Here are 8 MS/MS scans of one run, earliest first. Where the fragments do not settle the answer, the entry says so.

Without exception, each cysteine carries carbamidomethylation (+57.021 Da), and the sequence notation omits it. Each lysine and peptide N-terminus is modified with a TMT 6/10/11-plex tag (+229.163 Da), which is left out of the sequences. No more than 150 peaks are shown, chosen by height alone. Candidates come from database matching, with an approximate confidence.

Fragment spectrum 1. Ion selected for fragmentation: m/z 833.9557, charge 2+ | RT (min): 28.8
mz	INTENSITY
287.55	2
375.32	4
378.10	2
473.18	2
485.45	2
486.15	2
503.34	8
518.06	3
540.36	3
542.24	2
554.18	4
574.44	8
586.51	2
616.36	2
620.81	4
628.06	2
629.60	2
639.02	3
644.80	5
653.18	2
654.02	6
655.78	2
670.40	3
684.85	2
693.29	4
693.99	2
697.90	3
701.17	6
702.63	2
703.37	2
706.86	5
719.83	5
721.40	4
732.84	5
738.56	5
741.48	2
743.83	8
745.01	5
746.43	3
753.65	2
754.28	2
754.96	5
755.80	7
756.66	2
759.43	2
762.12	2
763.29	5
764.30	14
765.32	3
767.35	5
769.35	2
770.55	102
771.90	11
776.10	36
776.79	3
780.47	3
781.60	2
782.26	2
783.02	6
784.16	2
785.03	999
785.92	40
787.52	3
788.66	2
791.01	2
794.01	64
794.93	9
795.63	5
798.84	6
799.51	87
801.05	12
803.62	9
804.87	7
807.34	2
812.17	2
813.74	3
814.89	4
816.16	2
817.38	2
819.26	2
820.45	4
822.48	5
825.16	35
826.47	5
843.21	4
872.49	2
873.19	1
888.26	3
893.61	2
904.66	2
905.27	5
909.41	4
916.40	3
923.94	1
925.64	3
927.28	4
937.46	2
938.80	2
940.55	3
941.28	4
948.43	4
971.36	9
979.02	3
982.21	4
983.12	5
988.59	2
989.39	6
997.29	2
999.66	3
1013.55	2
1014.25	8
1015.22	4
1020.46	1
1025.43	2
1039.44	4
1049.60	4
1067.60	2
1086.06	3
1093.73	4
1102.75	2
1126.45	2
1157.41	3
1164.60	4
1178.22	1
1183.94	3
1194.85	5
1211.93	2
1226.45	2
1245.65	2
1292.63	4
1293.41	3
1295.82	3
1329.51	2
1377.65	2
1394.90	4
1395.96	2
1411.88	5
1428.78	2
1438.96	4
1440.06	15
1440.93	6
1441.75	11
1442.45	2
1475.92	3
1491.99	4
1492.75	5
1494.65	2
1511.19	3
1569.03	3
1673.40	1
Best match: GKGS[+79.9663]PQAQTVR
How sure: tentative, 60%
Runners-up: none
Precursor neutral mass: 1665.897 Da
What each peak is: [(770.55, "b(4)-H3PO4"), (785.03, "prec-H3PO4++"), (799.51, "y(7)"), (825.16, "prec-H2O++")]

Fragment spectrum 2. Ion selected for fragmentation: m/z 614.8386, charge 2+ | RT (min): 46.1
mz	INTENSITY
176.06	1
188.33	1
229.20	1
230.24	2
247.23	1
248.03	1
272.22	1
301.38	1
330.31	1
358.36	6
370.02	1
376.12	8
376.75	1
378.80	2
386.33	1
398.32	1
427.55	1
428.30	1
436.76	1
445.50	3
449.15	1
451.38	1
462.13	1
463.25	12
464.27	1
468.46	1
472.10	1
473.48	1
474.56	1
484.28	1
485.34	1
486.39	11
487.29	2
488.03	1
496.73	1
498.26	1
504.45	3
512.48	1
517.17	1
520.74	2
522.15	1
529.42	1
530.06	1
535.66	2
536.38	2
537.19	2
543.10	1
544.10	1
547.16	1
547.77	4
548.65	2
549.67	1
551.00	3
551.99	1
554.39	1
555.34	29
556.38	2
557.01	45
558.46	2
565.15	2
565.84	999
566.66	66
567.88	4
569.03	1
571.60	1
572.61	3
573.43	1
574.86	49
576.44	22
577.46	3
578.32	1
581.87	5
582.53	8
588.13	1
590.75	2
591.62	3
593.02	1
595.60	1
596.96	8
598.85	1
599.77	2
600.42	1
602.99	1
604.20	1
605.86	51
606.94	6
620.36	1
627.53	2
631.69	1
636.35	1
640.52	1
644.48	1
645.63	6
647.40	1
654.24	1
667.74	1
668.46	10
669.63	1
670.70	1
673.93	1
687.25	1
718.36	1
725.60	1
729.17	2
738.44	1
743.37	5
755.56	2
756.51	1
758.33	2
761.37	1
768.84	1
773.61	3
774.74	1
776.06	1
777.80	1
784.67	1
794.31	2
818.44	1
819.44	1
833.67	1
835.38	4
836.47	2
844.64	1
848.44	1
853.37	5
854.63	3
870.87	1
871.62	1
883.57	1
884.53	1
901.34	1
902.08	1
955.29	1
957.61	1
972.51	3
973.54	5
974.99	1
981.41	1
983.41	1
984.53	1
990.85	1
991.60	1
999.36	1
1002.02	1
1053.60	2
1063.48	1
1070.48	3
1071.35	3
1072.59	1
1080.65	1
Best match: AS[+79.9663]NAISK
How sure: good, 90%
Runners-up: none
Precursor mass error: -0.3 ppm | Intensity explained: 74% | From protein: Gasdermin-A2 (Gsdma2, Q32M21) | Position in protein: 169-175 | Protein's organism: Mus musculus | Precursor neutral mass: 1227.663 Da
What each peak is: [(555.34, "b(4)-H3PO4"), (556.38, "b(4)-H3PO4 iso1"), (565.84, "prec-H3PO4++"), (576.44, "y(3)"), (577.46, "y(3) iso1"), (605.86, "prec-H2O++")]

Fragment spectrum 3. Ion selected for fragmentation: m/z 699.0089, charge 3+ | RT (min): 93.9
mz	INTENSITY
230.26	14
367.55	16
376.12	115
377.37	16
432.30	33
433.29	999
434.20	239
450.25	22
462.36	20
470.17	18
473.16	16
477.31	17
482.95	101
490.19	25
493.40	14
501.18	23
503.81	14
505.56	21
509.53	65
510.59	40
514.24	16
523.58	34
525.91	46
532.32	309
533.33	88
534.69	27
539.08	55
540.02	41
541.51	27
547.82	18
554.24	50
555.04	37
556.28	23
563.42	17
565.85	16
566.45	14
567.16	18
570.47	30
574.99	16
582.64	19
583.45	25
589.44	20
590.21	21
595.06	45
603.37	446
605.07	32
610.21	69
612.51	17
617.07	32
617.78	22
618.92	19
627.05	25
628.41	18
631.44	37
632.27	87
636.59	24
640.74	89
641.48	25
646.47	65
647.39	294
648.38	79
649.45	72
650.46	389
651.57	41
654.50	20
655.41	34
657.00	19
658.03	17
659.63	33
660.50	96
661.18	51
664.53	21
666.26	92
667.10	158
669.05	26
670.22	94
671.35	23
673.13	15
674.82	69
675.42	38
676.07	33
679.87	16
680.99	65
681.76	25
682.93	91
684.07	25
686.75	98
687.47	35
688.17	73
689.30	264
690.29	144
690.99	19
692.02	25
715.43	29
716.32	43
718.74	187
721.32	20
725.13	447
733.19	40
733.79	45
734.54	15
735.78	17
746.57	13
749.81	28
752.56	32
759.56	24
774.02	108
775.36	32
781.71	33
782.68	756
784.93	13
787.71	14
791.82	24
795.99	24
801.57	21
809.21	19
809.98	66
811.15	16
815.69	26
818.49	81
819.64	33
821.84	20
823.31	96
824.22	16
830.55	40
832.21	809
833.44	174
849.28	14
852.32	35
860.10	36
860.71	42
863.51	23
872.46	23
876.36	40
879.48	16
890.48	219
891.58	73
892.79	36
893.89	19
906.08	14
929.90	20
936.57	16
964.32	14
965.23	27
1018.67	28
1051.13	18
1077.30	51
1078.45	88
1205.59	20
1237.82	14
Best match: SHS[+79.9663]LDDLQGDADVGK
How sure: tentative, 50%
Runners-up: S[+79.9663]HSLDDLQGDADVGK, tentative, 45%
From protein: SAM and SH3 domain-containing protein 1 (Sash1, P59808) | Position in protein: 829-843 | Protein's organism: Mus musculus | Precursor neutral mass: 2094.005 Da
What each peak is (top candidate): [(376.12, "b(5)-H3PO4++ or y(1)"), (433.29, "y(2)"), (434.20, "y(2) iso1"), (482.95, "b(6)++"), (490.19, "b(7)-H3PO4++"), (532.32, "y(3)"), (533.33, "y(3) iso1"), (554.24, "b(8)-H3PO4++"), (603.37, "b(8)++"), (632.27, "b(9)++"), (640.74, "b(10)-H3PO4++"), (647.39, "y(4)"), (648.38, "y(4) iso1"), (666.26, "prec-H3PO4+++"), (689.30, "b(10)++"), (725.13, "b(11)++"), (782.68, "b(12)++ or b(13)-H3PO4++"), (823.31, "b(13)-NH3++ or b(13)-H2O++"), (832.21, "b(13)++"), (833.44, "y(6)"), (890.48, "y(7)"), (891.58, "y(7) iso1"), (1205.59, "b(8)")]

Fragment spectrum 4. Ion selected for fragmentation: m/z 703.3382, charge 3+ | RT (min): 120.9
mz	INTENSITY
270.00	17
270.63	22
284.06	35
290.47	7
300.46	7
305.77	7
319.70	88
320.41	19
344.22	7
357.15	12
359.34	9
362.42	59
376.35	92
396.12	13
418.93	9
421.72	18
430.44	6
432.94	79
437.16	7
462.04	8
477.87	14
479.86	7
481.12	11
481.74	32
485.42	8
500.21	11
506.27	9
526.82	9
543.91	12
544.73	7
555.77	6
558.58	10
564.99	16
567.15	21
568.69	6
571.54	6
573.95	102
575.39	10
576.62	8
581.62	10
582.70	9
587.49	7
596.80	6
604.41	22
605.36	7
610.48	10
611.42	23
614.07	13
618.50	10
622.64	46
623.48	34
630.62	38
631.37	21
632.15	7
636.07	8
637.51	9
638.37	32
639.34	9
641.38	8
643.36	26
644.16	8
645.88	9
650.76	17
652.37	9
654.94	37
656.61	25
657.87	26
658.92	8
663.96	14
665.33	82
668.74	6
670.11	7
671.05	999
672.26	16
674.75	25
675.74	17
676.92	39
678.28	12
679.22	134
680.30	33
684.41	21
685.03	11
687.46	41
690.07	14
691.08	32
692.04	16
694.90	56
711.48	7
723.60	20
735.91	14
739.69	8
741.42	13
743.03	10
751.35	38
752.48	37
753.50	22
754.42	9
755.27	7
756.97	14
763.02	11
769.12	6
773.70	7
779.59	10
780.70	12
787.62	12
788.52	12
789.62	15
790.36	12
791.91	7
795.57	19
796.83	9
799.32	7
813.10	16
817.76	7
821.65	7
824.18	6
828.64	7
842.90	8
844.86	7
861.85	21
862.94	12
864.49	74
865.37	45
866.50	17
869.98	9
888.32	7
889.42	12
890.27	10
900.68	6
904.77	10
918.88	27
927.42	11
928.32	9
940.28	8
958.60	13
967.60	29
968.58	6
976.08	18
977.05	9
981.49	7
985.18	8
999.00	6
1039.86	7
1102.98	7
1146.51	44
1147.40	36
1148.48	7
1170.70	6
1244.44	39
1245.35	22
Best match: EAHAILPMQFHS[+79.9663]FDR
How sure: firm, 99%
Runners-up: none
Precursor mass error: +0.7 ppm | Intensity explained: 49% | From protein: Neurobeachin (Nbea, Q9EPN1) | Position in protein: 1765-1779 | Protein's organism: Mus musculus | Precursor neutral mass: 2106.993 Da
What each peak is: [(319.70, "b(4)++"), (376.35, "b(5)++"), (567.15, "b(3)"), (573.95, "y(9)-H3PO4++ or y(8)++"), (622.64, "y(9)++"), (638.37, "b(4)"), (639.34, "b(4) iso1"), (643.36, "y(5)-H3PO4"), (644.16, "y(5)-H3PO4 iso1"), (671.05, "prec-H3PO4+++"), (679.22, "y(10)++"), (684.41, "b(10)++"), (751.35, "b(5)"), (864.49, "b(6)"), (865.37, "b(6) iso1"), (967.60, "b(14)++"), (1146.51, "y(9)-H3PO4"), (1244.44, "y(9)"), (1245.35, "y(9) iso1")]

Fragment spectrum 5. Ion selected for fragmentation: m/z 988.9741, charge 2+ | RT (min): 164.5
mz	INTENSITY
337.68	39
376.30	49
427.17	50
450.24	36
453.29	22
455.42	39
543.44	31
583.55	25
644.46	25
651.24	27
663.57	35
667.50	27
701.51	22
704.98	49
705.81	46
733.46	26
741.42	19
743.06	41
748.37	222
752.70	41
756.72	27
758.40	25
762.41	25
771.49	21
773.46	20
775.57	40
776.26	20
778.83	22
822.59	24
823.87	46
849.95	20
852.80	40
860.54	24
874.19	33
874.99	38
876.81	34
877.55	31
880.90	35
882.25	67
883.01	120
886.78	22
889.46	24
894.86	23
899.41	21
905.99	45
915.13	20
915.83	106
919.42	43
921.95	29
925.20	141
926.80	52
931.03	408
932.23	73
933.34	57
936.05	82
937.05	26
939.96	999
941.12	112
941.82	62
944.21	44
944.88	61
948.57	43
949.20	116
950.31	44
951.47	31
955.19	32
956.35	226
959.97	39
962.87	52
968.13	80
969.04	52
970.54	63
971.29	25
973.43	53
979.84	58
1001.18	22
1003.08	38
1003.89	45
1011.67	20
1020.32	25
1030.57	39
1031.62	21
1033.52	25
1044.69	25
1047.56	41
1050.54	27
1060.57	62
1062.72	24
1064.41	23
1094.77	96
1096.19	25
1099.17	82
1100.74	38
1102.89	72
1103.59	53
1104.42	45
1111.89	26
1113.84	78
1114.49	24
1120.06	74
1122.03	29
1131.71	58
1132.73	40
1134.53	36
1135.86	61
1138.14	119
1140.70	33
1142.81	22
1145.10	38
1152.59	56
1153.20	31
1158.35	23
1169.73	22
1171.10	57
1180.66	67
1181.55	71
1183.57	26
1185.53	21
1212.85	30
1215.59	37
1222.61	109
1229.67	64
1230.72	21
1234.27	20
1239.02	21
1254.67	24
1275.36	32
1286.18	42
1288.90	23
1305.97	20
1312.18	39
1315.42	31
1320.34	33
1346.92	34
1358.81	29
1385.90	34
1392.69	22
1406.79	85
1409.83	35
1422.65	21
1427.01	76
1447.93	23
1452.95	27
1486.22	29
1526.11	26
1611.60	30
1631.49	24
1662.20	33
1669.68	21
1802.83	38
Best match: S[+79.9663]SSTSDILEPFTVER
How sure: speculative, 35%
Runners-up: SSS[+79.9663]TSDILEPFTVER, speculative, 20%; SSSTS[+79.9663]DILEPFTVER, speculative, 15%; SS[+79.9663]STSDILEPFTVER, speculative, 10%
From protein: Ral GTPase-activating protein subunit alpha-1 (Ralgapa1, Q6GYP7) | Position in protein: 794-808 | Protein's organism: Mus musculus | Precursor neutral mass: 1975.934 Da
What each peak is (top candidate): [(741.42, "b(5)-H2O"), (748.37, "y(6)"), (776.26, "b(6)-H3PO4"), (877.55, "y(7)"), (889.46, "b(7)-H3PO4"), (939.96, "prec-H3PO4++"), (1103.59, "y(9)"), (1104.42, "y(9) iso1"), (1131.71, "b(9)-H3PO4"), (1132.73, "b(9)-H3PO4 iso1"), (1229.67, "b(9)"), (1230.72, "b(9) iso1"), (1406.79, "y(12)"), (1802.83, "b(14)")]

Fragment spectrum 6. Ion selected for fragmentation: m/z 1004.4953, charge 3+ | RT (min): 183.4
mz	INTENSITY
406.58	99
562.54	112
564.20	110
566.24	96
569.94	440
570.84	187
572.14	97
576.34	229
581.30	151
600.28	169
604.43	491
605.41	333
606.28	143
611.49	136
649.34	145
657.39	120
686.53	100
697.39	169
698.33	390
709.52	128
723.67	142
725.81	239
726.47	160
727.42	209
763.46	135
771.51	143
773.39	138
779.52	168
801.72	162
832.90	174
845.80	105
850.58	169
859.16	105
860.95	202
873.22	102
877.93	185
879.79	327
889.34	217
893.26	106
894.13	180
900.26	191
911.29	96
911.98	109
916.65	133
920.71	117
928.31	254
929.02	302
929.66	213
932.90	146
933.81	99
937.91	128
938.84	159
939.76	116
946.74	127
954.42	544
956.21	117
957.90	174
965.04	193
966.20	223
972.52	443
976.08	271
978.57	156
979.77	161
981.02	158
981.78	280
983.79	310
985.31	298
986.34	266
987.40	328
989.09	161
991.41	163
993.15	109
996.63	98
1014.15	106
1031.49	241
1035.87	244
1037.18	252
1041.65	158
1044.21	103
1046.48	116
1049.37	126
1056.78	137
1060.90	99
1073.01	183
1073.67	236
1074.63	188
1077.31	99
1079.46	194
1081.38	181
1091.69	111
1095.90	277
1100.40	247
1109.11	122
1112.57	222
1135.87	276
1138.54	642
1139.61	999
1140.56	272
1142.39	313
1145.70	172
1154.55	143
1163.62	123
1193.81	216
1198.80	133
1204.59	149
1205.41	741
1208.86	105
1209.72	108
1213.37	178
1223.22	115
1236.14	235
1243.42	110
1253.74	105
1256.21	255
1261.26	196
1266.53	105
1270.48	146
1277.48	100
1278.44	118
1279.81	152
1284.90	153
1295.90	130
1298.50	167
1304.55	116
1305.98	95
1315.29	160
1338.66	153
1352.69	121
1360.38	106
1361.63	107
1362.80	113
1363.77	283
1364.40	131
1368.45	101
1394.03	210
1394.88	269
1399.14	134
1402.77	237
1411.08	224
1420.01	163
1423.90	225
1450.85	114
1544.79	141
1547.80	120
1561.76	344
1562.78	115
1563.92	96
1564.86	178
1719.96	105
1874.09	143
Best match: TGSEPS[+79.9663]PPQGGGSLGPSAPPEEIWVLR
How sure: tentative, 60%
Runners-up: TGSEPSPPQGGGS[+79.9663]LGPSAPPEEIWVLR, speculative, 25%
From protein: Caskin-1 (Caskin1, Q6P9K8) | Position in protein: 353-379 | Protein's organism: Mus musculus | Precursor neutral mass: 3010.464 Da
What each peak is (top candidate): [(569.94, "y(9)++"), (604.43, "b(4)"), (686.53, "y(5)"), (1041.65, "y(8)"), (1138.54, "y(9)"), (1163.62, "b(22)++"), (1204.59, "y(23)++"), (1209.72, "y(10)"), (1304.55, "b(11)"), (1361.63, "b(12)"), (1362.80, "b(25)++"), (1450.85, "y(13)"), (1561.76, "b(14)"), (1562.78, "b(14) iso1")]

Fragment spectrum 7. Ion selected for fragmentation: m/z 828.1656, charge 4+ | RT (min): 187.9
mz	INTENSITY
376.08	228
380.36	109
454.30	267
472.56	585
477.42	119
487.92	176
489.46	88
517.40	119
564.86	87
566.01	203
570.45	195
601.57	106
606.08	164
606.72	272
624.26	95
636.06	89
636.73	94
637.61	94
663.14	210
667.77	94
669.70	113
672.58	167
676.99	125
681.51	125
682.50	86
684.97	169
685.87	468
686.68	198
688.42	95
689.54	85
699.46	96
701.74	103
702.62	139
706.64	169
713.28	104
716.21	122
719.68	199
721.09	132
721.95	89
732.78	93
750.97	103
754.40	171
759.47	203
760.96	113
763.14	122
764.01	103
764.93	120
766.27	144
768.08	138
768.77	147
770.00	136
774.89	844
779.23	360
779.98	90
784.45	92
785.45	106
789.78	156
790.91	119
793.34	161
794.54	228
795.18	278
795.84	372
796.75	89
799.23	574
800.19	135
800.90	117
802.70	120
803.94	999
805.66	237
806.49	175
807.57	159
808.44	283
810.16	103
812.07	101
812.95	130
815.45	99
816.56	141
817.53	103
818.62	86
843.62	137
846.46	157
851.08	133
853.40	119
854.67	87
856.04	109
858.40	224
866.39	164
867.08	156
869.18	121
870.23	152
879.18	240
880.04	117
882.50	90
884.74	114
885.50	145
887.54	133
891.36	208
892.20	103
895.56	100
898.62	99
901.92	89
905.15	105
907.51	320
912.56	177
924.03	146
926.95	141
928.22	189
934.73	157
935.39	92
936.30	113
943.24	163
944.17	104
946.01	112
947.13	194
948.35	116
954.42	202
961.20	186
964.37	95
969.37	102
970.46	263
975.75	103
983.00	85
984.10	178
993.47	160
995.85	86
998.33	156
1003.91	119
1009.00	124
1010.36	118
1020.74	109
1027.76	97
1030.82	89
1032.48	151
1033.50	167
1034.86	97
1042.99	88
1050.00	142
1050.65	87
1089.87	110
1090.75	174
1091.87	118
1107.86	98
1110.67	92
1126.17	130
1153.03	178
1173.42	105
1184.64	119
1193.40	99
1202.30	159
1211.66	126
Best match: APPEGLLGS[+79.9663]PAAASGESALLTS[+79.9663]PSGPQTK
How sure: fair, 80%
Runners-up: APPEGLLGS[+79.9663]PAAASGESALLT[+79.9663]SPSGPQTK, speculative, 15%
From protein: Formin-2 (Fmn2, Q9JL04) | Position in protein: 739-767 | Protein's organism: Mus musculus | Precursor neutral mass: 3308.633 Da
What each peak is (top candidate): [(472.56, "y(7)++"), (624.26, "b(4)"), (685.87, "b(12)++"), (759.47, "y(5)"), (794.54, "b(6)"), (803.94, "prec-H3PO4++++"), (846.46, "y(6)"), (907.51, "b(7)"), (1110.67, "y(8)"), (1211.66, "y(9)")]

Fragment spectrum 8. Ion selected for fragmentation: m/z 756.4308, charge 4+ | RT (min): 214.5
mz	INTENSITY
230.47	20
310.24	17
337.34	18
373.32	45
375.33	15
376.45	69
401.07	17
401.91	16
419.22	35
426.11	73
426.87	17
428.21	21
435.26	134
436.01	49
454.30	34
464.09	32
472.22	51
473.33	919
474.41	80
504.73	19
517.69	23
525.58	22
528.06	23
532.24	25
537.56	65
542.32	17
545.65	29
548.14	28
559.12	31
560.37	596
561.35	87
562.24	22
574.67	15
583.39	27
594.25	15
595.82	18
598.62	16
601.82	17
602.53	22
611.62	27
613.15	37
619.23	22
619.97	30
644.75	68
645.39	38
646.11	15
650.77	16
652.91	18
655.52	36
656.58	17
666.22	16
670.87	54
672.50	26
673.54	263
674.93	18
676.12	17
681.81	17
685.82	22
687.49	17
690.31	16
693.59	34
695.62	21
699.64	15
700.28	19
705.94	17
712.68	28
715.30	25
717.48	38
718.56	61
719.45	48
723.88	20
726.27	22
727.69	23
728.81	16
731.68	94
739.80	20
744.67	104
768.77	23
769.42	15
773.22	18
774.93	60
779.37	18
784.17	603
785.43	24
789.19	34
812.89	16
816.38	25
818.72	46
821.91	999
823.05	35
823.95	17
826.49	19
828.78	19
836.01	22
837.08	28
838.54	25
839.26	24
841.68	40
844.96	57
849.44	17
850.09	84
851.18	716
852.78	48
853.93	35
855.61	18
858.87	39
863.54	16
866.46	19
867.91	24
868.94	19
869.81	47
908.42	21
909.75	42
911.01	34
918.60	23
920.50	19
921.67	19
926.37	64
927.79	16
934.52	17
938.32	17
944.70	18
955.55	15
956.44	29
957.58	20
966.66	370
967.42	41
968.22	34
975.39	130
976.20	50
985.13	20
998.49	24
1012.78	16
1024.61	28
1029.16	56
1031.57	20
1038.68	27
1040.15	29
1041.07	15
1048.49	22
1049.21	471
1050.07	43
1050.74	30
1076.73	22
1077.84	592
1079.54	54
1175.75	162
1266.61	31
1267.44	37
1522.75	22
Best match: IEKLPSIS[+79.9663]DLDSIFGPVLSPK
How sure: speculative, 35%
Runners-up: IEKLPS[+79.9663]ISDLDSIFGPVLSPK, speculative, 30%; IEKLPSISDLDS[+79.9663]IFGPVLSPK, speculative, 30%
From protein: SH3-containing GRB2-like protein 3-interacting protein 1 (Sgip1, Q8VD37) | Position in protein: 282-302 | Protein's organism: Mus musculus | Precursor neutral mass: 3021.694 Da
What each peak is (top candidate): [(435.26, "y(6)++"), (454.30, "b(2)-H2O"), (472.22, "b(2)"), (473.33, "y(2)"), (474.41, "y(2) iso1"), (560.37, "y(3)"), (561.35, "y(3) iso1"), (673.54, "y(4)"), (712.68, "b(9)-H3PO4++"), (851.18, "y(19)+++"), (966.66, "b(13)-H2O++"), (975.39, "b(13)++"), (1049.21, "b(14)++"), (1077.84, "b(15)++"), (1175.75, "b(17)++")]

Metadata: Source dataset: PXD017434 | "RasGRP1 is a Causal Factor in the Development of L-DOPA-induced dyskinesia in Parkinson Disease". The biological material was derived from Mus musculus. Sample details: material: striatum; treatment: L-DOPA; extract: phosphopeptide enrichment (Fe-NTA). Protease used: trypsin. Measured on Orbitrap Fusion (CID). MS2 resolution: low (0.5 m/z tolerance).